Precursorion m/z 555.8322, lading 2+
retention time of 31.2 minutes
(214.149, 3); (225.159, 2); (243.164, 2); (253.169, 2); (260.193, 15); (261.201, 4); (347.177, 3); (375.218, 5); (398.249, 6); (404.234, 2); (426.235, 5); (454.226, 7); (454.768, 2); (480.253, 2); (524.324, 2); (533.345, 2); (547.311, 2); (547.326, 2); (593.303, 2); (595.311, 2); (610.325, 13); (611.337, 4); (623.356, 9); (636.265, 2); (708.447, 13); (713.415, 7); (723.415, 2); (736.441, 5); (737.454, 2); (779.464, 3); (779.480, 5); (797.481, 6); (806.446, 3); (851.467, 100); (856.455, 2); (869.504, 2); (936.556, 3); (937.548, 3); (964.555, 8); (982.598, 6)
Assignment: (cam)-AIRPQIDLK
Match confidence: favoured, 80%
Measured neutral mass: 1109.650 Da
Ions assigned: y2 = 260.193, y3 = 375.218, y6 = 713.415, y7 = 869.504, y8 = 982.598, b3 = 398.249, b5 = 623.356, b6 = 736.441, b7 = 851.467, b7^2+ = 426.235, b8 = 964.555, y2-17 = 243.164, a6 = 708.447, a8 = 936.556, precursor-17^2+ = 547.326, int(PQID) = 454.226

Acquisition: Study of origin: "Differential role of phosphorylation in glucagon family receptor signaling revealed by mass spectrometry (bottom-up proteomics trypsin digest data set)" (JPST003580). This one is from Homo sapiens. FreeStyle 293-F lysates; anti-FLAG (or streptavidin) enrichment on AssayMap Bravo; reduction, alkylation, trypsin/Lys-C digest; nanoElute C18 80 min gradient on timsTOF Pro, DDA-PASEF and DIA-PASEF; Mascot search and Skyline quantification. Sample conditions: strain: FreeStyle 293-F; material: cells; treatment: vehicle (DMSO); time: 10 min. Digestion protease: trypsin.